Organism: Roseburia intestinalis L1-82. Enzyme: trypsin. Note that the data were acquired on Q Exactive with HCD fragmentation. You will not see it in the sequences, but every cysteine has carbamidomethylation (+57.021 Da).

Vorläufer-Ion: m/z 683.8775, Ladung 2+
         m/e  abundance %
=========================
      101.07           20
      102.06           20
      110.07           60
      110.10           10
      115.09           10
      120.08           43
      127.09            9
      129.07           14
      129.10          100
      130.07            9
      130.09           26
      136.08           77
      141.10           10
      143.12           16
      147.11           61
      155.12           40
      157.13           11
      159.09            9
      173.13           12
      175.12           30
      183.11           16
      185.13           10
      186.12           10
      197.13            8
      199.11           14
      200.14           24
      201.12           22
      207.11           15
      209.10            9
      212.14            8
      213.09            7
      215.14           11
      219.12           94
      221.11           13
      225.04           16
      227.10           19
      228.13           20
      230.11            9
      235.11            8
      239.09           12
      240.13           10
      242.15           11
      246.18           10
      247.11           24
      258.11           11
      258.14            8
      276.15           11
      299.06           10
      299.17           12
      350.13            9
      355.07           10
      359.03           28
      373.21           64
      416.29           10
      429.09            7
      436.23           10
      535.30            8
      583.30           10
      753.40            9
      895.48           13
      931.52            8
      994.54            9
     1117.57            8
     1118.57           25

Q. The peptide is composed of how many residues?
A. It has 13 residues.

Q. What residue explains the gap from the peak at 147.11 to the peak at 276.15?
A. Measured gap 129.04 versus residue mass 129.04: a match to glutamate (E).

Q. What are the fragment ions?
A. 102.06 -> Imm-E | 110.07 -> Imm-H | 120.08 -> Imm-F | 129.10 -> y1-H2O | 130.09 -> y1-NH3 | 147.11 -> y1 | 200.14 -> a2 | 228.13 -> b2 | 242.15 -> int(VAA) | 258.14 -> y2-H2O | 276.15 -> y2 | 299.17 -> b3 | 373.21 -> y3 | 436.23 -> b4 | 583.30 -> b5 | 753.40 -> b7 | 895.48 -> b9 | 931.52 -> y9 | 994.54 -> b10

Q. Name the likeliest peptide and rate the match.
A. NLAHFVAAAVPEK (99%)